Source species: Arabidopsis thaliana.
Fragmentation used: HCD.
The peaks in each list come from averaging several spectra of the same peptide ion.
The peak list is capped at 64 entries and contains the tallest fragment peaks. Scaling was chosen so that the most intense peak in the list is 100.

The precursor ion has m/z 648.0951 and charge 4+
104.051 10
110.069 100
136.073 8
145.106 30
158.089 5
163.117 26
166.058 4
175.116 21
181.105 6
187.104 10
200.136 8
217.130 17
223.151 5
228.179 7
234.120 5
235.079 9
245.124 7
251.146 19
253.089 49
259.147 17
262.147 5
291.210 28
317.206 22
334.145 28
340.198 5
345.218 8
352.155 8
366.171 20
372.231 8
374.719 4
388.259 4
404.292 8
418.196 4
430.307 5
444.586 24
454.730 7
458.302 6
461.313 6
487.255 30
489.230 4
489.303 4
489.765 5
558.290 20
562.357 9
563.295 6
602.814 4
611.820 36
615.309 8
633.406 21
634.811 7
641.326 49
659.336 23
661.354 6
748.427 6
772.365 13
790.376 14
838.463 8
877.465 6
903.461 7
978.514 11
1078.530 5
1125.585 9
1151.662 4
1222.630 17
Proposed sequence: (+144.10)-NIDATMILHDVPFTEDK(+144.10)VSR (0.99)
PTMs: an iTRAQ 4-plex tag on the N-terminus and an iTRAQ 4-plex tag on K17
Formula: C108[13C]6H185N29[15N]2O35S
Calculated monoisotopic mass: 2588.3512 Da
Explained intensity: 72%
Protein: 4-hydroxy-3-methylbut-2-en-1-yl diphosphate synthase (ferredoxin), chloroplastic (ISPG, F4K0E8)
Protein positions: 535-554
Organism: Arabidopsis thaliana
Order not fixed by the main ion series: L8-D10, K17-V18
Identified fragments:
104.051 10 imm(M)
110.069 100 imm(H)
136.073 8 n/a
145.106 30 intact tag
158.089 5 y1-NH3
163.117 26 n/a
166.058 4 n/a
175.116 21 y1
181.105 6 n/a
187.104 10 int VS
200.136 8 n/a
217.130 17 int MI-CO
223.151 5 int LH-CO
228.179 7 n/a
234.120 5 n/a
235.079 9 n/a
245.124 7 int MI
251.146 19 int LH
253.089 49 int HD
259.147 17 b1
262.147 5 y2
291.210 28 n/a
317.206 22 y4^2
334.145 28 n/a
340.198 5 n/a
345.218 8 n/a
352.155 8 int HDV
366.171 20 int LHD
372.231 8 b2
374.719 4 y5^2
388.259 4 n/a
404.292 8 n/a
418.196 4 n/a
430.307 5 n/a
444.586 24 n/a
454.730 7 n/a
458.302 6 n/a
461.313 6 n/a
487.255 30 b3
489.230 4 n/a
489.303 4 n/a
489.765 5 y7^2
558.290 20 b4
562.357 9 n/a
563.295 6 y8^2
602.814 4 y9-H2O^2
611.820 36 y9^2
615.309 8 n/a
633.406 21 y4
634.811 7 b10^2
641.326 49 b5-H2O
659.336 23 b5
661.354 6 y10^2
748.427 6 y5
772.365 13 b6-H2O
790.376 14 b6
838.463 8 n/a
877.465 6 y6
903.461 7 b7
978.514 11 y7
1078.530 5 n/a
1125.585 9 y8
1151.662 4 n/a
1222.630 17 y9